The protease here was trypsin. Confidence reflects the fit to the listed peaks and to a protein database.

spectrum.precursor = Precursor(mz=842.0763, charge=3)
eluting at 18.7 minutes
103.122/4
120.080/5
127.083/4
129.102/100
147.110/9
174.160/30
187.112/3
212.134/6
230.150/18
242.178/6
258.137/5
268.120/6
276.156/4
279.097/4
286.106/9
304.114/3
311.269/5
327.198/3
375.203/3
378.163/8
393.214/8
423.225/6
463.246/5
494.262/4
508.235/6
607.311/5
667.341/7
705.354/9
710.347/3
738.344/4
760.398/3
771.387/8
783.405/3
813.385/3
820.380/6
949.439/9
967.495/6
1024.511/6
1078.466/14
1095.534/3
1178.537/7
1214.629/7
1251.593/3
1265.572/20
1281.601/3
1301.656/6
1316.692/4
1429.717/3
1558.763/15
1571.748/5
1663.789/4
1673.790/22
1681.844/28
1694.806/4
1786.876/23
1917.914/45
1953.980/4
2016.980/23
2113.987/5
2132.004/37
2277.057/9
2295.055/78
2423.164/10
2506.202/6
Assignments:
mz,ion
147.11,y1 +K
276.16,y2 +E
423.23,y3 +F
494.26,y4 +A
1214.63,y10
1301.66,y11 +S
1429.72,y12 +Q
1558.76,y13 +E
1673.79,y14 +D
1786.88,y15 +I
1917.91,y16 +M
2016.98,y17 +V
2132.00,y18 +D
2295.06,y19 +Y
2423.16,y20 +K
230.15,b2 +TK
393.21,b3 +Y
508.24,b4 +D
607.31,b5 +V
738.34,b6 +M
129.10,y1-H2O
2113.99,y18-H2O
2277.06,y19-H2O
375.20,b3-H2O
949.44,b8-NH3
1078.47,b9-NH3
279.10,YD internal
378.16,YDV internal
120.08,imm. F
Proposed peptide: TKYDVMIDEQSPRPNQQAFEK
Probability correct: 99%
Mods: none
Elemental formula: C109H170N30O37S
Calculated monoisotopic mass: 2523.2064 Da
Precursor error: +0.3 ppm
Neutral mass: 2523.207 Da